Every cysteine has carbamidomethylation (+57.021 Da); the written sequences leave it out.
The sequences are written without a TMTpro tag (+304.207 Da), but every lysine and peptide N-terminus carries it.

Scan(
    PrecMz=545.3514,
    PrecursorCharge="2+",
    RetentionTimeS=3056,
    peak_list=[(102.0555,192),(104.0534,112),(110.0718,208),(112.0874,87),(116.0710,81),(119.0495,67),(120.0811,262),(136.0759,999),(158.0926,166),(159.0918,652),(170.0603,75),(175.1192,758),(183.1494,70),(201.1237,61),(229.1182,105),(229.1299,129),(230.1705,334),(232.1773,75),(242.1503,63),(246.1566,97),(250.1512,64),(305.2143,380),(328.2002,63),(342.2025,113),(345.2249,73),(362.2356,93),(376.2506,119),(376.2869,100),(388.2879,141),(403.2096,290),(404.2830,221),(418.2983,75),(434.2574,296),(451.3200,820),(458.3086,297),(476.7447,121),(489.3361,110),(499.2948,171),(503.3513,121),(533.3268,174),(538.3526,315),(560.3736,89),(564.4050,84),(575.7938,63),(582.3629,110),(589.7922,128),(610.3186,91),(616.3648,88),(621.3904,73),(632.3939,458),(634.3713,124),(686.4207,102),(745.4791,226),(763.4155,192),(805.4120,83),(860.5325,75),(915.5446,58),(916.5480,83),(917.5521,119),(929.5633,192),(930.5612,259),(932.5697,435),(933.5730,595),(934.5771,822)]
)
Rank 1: VVEIVAR 0.99
Elemental formula: C43[13C]7H89N11[15N]2O13 | Theoretical neutral mass: 1088.6878 Da | Precursor mass error: +0.4 ppm | Explained intensity: 27% | Bond coverage: 6 of 6 | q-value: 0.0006 | Protein: Uncharacterized protein At2g34460, chloroplastic (At2g34460, Q8H124) | Protein positions: 256-262 | Species: Arabidopsis thaliana | Measured neutral mass: 1088.688 Da
Peak annotations: 175.12 y1, 246.16 y2, 345.22 y3, 458.31 y4, 686.42 y6, 404.28 b1, 503.35 b2, 632.39 b3, 745.48 b4, 158.09 y1-NH3, 229.13 y2-NH3, 328.20 y3-NH3, 376.29 a1, 342.20 int. VEI, 102.06 imm. E, 112.09 imm. R-NH3, 305.21 tag ion

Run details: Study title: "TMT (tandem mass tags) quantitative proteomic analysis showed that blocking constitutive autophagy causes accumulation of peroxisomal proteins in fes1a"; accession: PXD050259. The sample was taken from Arabidopsis thaliana. Recorded for this sample: material: seedlings; medium: MS solid medium. Proteins were proteolysed with trypsin. Run on Q Exactive HF, fragmented with HCD.